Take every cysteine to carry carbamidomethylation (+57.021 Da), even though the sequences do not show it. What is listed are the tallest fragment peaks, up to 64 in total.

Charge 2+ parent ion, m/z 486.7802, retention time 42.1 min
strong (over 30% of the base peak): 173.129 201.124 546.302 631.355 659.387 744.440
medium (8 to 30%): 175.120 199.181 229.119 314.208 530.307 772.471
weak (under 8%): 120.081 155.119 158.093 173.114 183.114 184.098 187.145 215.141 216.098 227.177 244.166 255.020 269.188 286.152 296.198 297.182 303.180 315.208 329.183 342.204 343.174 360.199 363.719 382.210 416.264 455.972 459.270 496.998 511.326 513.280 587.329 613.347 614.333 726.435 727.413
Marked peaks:
631.355  y(5)
201.124  a(2)
744.440  y(6)
229.119  b(2)
530.307  y(4)
199.181  int(LI-CO)
314.208  a(3)
175.120  y(1)
416.264  y(3)
227.177  int(LI)
727.413  y(6)-NH3
303.180  y(2)
215.141  int(IT)
614.333  y(5)-NH3
187.145  int(IT-CO)
286.152  y(2)-NH3
363.719  y(6)-H2O++
726.435  y(6)-H2O
329.183  int(ITN)
158.093  y(1)-NH3
513.280  y(4)-NH3
342.204  b(3)
613.347  y(5)-H2O
216.098  int(TN)
Best match: N[+0.9840]LITNLQR (high)
Modifications: deamidation on N1; Elemental formula: C41H73N13O14; Monoisotopic mass: 971.5400 Da; Mass error: +6.0 ppm; Matched intensity: 67%; Backbone bonds with an ion: 6 of 7; Protein: Collectin-12 (COLEC12, Q5KU26); Protein positions: 218-225; Organism: Homo sapiens

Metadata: Organism of origin: Homo sapiens. Cleaved with trypsin. Method used for fragmentation: HCD.